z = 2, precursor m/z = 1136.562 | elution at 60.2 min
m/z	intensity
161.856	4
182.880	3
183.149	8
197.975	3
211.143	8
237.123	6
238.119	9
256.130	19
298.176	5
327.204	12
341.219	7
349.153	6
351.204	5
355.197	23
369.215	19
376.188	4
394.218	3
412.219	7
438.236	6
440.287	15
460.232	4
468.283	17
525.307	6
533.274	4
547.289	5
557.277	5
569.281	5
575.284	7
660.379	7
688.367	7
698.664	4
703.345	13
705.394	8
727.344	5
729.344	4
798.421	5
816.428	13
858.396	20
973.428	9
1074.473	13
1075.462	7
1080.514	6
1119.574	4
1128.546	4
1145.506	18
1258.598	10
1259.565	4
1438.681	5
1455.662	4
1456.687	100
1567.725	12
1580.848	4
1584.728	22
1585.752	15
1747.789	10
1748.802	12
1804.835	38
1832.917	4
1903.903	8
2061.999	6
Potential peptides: {"IPSAVGYQPTLATDMGTMQER[Label:13C(6)]": "99%"}
Modified residues: a heavy SILAC label on R21 | Molecular formula: C90[13C]6H156N26O33S2 | Theoretical neutral mass: 2271.0971 Da | Intensity explained: 80% | Bonds covered: 15 of 20 | Protein: ATP synthase F(1) complex subunit beta, mitochondrial (ATP5F1B, P06576) | Neutral mass: 2271.109 Da | Residues whose order the peaks leave open: I1-P2, P9-T10, G16-T17, Q19-R21
Interpreted peaks: 1456.69 [y13] | 1804.84 [y16] | 355.20 [PSAV internal] | 1584.73 [y14] | 858.40 [y7] | 256.13 [PSA internal] | 369.22 [b4] | 1145.51 [y10] | 468.28 [b5] | 1585.75 [b16-NH3] | 440.29 [a5] | 1074.47 [y9] | 816.43 [b8] | 1567.73 [y14-NH3] | 1748.80 [y15 M+1] | 1747.79 [y15] | 1258.60 [y11] | 238.12 [PSA-H2O internal] | 973.43 [y8] | 211.14 [b2] | 1903.90 [y17] | 183.15 [a2] | 341.22 [a4] | 575.28 [PSAVGY internal] | 688.37 [b7] | 412.22 [PSAVG internal] | 438.24 [y3] | 525.31 [b6] | 349.15 [GYQ internal] | 2062.00 [y19] | 1438.68 [y13-H2O] | 298.18 [b3] | 727.34 [y6] | 569.28 [y4] | 351.20 [b4-H2O] | 798.42 [b8-H2O]

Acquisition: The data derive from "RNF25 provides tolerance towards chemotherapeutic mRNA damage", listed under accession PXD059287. The analysed material came from Homo sapiens. Experimental condition: strain: HAP1; material: cells; dose: 5 µM; time: 4 hours; extract: diGly (ubiquitin remnant) peptide enrichment. The proteins underwent trypsin digestion. Mass spectrometer: Q Exactive Plus. Fragmentation method: HCD.